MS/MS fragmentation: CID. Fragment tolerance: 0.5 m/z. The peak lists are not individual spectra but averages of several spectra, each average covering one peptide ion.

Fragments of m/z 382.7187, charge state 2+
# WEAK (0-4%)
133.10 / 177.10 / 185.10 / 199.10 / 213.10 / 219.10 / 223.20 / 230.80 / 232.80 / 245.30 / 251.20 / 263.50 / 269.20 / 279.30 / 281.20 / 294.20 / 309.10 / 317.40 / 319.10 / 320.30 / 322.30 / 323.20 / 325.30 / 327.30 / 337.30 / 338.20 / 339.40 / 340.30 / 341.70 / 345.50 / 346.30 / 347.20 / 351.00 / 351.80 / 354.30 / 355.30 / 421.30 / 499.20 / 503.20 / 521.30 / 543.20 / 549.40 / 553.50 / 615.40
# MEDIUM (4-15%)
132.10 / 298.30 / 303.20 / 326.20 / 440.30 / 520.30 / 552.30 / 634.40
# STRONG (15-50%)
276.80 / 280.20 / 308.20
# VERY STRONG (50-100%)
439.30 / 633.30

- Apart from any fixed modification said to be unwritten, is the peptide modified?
  Yes, the peptide bears cyclisation to pyroglutamate on Q1.

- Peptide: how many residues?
  Number of residues: 7.

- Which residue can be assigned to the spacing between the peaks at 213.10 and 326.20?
  The interval measures 113.10 and matches leucine or isoleucine (L/I), residue mass 113.08.

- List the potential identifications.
  Q[Gln->pyro-Glu]TLGHIL, probability 98%

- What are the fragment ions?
  y4 = 439.30 | b6 = 633.30 | y5++ = 276.80 | b3-H2O = 308.20 | b6 M+1 = 634.40 | b3 = 326.20 | y4 M+1 = 440.30 | y5 = 552.30 | y1 = 132.10 | b5 = 520.30 | a3 = 298.30 | b2 = 213.10 | a4 = 355.30 | y2 = 245.30 | b5 M+1 = 521.30

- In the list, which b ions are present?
  b2, b3, b5 and b6.

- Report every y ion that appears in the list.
  y1, y2, y4 and y5.

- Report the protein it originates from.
  Glucokinase (glk, P0A6V8), residues 315 to 321.

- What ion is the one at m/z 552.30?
  The ion y5 accounts for m/z 552.30: the last 5 residues (LGHIL), charge 1+.